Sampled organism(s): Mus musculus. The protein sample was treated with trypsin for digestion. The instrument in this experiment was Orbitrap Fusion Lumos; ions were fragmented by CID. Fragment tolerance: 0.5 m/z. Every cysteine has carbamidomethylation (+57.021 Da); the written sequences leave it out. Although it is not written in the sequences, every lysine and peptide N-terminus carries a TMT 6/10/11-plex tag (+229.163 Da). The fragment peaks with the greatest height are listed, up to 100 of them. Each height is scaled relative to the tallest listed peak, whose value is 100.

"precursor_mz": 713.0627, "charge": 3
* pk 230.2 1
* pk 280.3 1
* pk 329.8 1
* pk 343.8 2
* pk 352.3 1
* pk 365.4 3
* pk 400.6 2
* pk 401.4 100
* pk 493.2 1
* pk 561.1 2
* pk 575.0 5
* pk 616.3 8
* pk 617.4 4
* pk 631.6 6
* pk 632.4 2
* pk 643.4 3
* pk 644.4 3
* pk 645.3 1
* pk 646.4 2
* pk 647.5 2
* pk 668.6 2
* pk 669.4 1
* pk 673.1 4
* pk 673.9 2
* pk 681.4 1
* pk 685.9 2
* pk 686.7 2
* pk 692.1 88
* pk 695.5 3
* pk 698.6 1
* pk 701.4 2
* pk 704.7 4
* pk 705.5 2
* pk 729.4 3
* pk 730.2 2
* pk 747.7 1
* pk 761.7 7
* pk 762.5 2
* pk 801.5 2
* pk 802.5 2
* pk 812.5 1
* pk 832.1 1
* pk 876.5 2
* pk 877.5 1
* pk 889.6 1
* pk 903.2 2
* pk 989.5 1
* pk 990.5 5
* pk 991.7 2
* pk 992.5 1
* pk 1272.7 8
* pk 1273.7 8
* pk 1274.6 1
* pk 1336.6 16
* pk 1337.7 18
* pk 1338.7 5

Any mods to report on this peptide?
Yes. Modification list: oxidation on M8.

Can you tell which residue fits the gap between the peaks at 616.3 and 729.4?
The observed gap, 113.1, agrees with the residue mass of leucine or isoleucine (L/I), 113.1.

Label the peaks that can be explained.
- 401.4: b3++
- 1336.6: y12+
- 616.3: y6+
- 761.7: b9++
- 631.6: b7++
- 575.0: b6++
- 617.4: y6+ isotope
- 729.4: y7+
- 365.4: y7++
- 343.8: b2++
- 801.5: b3+
- 730.2: y7+ isotope

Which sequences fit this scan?
KVDPSYLM[Oxidation]LPGESAR
Confidence in the match: firm

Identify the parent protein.
Titin (Ttn, A2ASS6), residues 4630 to 4644.